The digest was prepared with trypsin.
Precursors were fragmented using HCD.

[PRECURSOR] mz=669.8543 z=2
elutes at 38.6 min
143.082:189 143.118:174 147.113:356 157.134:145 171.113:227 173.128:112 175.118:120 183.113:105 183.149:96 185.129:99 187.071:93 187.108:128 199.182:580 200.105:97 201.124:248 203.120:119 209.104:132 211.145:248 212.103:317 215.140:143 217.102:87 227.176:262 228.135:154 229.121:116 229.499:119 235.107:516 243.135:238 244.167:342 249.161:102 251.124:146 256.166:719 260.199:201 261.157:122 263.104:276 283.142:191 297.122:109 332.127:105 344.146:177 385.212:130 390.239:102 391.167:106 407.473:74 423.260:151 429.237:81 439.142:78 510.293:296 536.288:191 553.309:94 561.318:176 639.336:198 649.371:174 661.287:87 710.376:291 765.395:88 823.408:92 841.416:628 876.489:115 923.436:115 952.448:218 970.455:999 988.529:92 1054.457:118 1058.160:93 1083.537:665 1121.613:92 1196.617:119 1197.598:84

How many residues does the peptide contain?
12 amino acid residues.

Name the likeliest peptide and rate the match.
AAIIEMAESYLK 0.99

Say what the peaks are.
143.08 b2, 147.11 y1, 256.17 b3, 260.20 y2, 332.13 internal EMA, 423.26 y3, 510.29 y4, 639.34 y5, 710.38 y6, 823.41 y7-H2O, 841.42 y7, 952.45 y8-H2O, 970.46 y8, 1083.54 y9, 1196.62 y10